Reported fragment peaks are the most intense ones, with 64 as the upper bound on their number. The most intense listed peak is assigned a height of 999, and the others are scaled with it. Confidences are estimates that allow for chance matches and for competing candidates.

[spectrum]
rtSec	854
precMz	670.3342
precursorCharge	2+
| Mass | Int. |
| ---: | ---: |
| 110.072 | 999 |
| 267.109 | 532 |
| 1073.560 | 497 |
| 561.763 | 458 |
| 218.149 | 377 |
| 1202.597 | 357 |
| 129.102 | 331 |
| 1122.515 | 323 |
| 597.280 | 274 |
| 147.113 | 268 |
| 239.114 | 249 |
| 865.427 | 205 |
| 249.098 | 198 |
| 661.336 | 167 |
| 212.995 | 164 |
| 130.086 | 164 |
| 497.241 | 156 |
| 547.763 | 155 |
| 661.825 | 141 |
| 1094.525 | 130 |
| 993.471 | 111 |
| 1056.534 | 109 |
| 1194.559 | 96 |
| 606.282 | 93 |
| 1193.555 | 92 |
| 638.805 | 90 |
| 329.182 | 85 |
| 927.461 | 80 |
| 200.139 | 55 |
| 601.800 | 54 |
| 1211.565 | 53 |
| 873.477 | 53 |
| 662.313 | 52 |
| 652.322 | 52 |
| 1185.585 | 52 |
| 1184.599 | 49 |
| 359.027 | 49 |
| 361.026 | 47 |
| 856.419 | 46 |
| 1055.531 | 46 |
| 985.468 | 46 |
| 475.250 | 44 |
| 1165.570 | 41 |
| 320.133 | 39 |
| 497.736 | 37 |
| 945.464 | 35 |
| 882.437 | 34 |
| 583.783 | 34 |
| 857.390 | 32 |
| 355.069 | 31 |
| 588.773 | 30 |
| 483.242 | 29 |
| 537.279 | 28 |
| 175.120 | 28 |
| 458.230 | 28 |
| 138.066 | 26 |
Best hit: HEAERLEQEAK, probability 99%
Formula: C55H90N18O21 | Precursor mass error: +0.8 ppm | Explained intensity: 81% | Cleavages seen: 7 of 10 | Residues whose order the peaks leave open: A3-E4, R5-E7
Annotated peaks:
imm(H) 110.072
b2 267.109
y9 1073.560
b9^2+ 561.763
y2 218.149
y10 1202.597
y1-H2O 129.102
b9 1122.515
b10^2+ 597.280
y1 147.113
a2 239.114
b2-H2O 249.098
precursor-H2O^2+ 661.336
y1-NH3 130.086
b8^2+ 497.241
precursor-NH3^2+ 661.825
a9 1094.525
b8 993.471
y9-NH3 1056.534
b10 isotope 1194.559
b10 1193.555
y3-H2O 329.182
y2-H2O 200.139
y10^2+ 601.800
y7 873.477
y10-NH3 1185.585
y10-H2O 1184.599
y4 475.250
b3-H2O 320.133
b10-NH3^2+ 588.773
y9^2+ 537.279
y4-NH3 458.230

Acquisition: Species of origin: Dreissena polymorpha. Protease: trypsin. Mass spectrometer: Q Exactive.